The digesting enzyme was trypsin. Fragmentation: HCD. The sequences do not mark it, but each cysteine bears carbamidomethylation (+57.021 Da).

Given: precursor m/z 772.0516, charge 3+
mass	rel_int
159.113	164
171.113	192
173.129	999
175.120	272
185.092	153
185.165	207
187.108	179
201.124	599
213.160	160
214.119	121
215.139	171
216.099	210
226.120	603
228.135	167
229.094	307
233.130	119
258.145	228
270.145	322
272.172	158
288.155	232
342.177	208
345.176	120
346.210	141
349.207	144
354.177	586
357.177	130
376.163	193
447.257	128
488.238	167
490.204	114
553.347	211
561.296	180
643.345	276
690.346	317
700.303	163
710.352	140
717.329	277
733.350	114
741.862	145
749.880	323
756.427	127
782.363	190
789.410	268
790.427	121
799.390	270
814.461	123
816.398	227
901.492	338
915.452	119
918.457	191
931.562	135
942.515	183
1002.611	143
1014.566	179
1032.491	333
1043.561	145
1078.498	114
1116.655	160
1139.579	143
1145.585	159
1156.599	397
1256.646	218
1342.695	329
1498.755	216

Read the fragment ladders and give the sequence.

With m/z 772.0516 and charge 3+, the precursor has a neutral mass of 2313.133 Da.

y ladder from the C-terminus, baseline water + proton = 19.018:
y? 346.210: +327.192 = a gap, left open
y? 447.257: +101.047 = T
y? 561.296: +114.039 = N
y? 690.346: +129.050 = E
y? 789.410: +99.064 = V
y? 918.457: +129.047 = E
y? 1032.491: +114.034 = N
y? 1145.585: +113.094 = L/I
y? 1498.755: +353.170 = a gap, left open
MH+ exceeds the last y ion by 815.39, corresponding to a gap, left open

Start at 1.007 (a proton) and follow the b series from the N-terminus:
b2 229.094: +228.087 = a gap (could be M + P, or N + N, in either order)
b3 376.163: +147.069 = F
b4 490.204: +114.041 = N
b6 717.329: +227.125 = a gap (could be A + R, or L/I + N, or Q + V, in either order)
b7 816.398: +99.069 = V

So far the sequence reads <gap 228.087>FN<gap 227.125>V<gap 353.170>LNEVENT<gap 327.192>, with masses in place of the unread parts. L stands for leucine or isoleucine, which have the same mass.

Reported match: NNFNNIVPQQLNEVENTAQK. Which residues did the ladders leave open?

Gap 228.087 -> NN (228.086)
Gap 227.125 -> NI (227.127)
Gap 353.170 -> PQQ (353.170)
Gap 327.192 -> AQK (327.191)
The whole peptide comes to 2313.135 Da, against 2313.133 measured.

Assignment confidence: 0.99
Fragment assignments: 229.094 (b2); 258.145 (y2-NH3); 342.177 (internal NNI); 346.210 (y3); 354.177 (internal PQQ); 357.177 (internal LNE); 376.163 (b3); 447.257 (y4); 490.204 (b4); 561.296 (y5); 690.346 (y6); 700.303 (b6-NH3); 710.352 (internal PQQLNE); 717.329 (b6); 749.880 (y13++); 789.410 (y7); 816.398 (b7); 918.457 (y8); 1032.491 (y9); 1145.585 (y10); 1498.755 (y13)